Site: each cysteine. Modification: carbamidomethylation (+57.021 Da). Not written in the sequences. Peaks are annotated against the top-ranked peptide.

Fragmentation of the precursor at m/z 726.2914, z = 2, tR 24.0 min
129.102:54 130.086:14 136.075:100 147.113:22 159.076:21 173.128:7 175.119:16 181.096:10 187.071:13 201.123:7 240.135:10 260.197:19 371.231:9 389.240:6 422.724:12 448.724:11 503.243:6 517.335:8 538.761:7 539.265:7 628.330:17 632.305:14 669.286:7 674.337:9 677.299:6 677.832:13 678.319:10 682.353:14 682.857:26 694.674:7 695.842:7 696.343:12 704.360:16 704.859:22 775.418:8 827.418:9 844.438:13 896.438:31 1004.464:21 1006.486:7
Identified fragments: y1 = 147.113, y2 = 260.197, y3 = 389.240, y4 = 517.335, y6 = 775.418, b2 = 187.071, y1-H2O = 129.102, y1-NH3 = 130.086, y3-H2O = 371.231, y7-H3PO4 = 844.438, y7-H3PO4++ = 422.724, y8-H3PO4 = 1004.464, a2 = 159.076, parent-H3PO4++ = 677.299, Y immonium = 136.075
Best candidate: DAYCS(+79.97)EEKELK (very strong, 99%)
Modifications: phosphorylation on S5
Elemental formula: C57H91N14O26PS
Calculated mass: 1450.5687 Da
Mass error: -0.3 ppm
Explained intensity: 52%
Bond coverage: 6 of 10
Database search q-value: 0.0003
From protein: Microtubule-associated protein 1B (Map1b, P14873)
Protein positions: 1221-1231
Neutral mass: 1450.568 Da
Residues whose order the peaks leave open: D1-A2, Y3-S5

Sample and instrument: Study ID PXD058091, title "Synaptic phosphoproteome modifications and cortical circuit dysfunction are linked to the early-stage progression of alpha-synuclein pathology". The sample derives from Mus musculus. Cortex homogenized in ammonium bicarbonate with inhibitors, acetone precipitated, reduced/alkylated (iodoethanol), barocycler trypsin digestion, C18 desalting, PolyMAC phosphopeptide enrichment; nanoLC C18 160-min gradient, Orbitrap Fusion Lumos DDA HCD. Recorded for this sample: strain: C57; material: sensorimotor cortex homogenate; treatment: monomeric alpha-synuclein (control); time: 3 months post-injection; extract: phosphopeptide enrichment (PolyMAC). Digestion: trypsin. Acquisition: HCD on Orbitrap Fusion Lumos.